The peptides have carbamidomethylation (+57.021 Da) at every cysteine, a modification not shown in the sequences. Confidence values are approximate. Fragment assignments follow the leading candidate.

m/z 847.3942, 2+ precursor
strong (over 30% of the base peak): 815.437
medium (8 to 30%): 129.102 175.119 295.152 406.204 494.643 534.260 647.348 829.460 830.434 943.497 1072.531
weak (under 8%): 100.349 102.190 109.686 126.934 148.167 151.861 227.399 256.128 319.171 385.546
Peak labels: y1 (175.119), y4 (406.204), y5 (534.260), y6 (647.348), y8 (815.437), y9 (943.497), y10 (1072.531), b3-H2O (256.128)
ID: SSVNSM[Oxidation]EQPALQGSSR
How sure: 90%
Formula: C66H112N22O28S | Calculated mass: 1692.7737 Da | Error: +0.1 ppm

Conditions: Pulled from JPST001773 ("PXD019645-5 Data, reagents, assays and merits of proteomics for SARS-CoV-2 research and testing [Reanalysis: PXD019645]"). Cell lysate digested and fractionated offline (about 48 fractions); fractions analysed by LC-MS/MS on an Orbitrap Fusion Lumos, processed with MaxQuant. Protease for the digest: trypsin. The spectra were recorded on Orbitrap Fusion Lumos.